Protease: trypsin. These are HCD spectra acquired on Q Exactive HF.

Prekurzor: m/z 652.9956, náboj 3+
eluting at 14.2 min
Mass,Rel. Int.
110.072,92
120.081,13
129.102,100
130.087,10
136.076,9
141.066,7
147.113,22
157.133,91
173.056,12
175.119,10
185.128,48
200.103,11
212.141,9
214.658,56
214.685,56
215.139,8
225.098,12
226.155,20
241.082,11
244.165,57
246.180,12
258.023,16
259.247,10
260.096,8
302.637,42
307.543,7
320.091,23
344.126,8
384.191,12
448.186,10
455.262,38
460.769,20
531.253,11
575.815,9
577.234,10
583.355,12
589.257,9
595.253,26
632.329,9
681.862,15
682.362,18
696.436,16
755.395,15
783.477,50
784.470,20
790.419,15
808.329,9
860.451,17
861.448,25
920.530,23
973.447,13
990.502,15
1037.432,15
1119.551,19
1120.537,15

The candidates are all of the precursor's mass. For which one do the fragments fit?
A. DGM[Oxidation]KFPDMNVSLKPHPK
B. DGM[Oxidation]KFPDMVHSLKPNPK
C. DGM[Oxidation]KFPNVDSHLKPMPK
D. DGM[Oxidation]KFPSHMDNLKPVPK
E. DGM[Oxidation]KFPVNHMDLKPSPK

B, peptide DGM[Oxidation]KFPDMVHSLKPNPK.

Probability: 99%
What each peak is: imm H 110.072; imm F 120.081; y1-H2O 129.102; y1-NH3 130.087; y1 147.113; b2 173.056; y2-H2O 226.155; y2 244.165; b3 320.091; int PDM 344.126; b4 448.186; y4 455.262; y8++ 460.769; b5-CH4SO 531.253; y10++ 575.815; y5 583.355; b5 595.253; y12++ 681.862; y12++ M+1 682.362; y6 696.436; y13++ 755.395; y7 783.477; y8 920.530; b9-CH4SO 973.447; b9 1037.432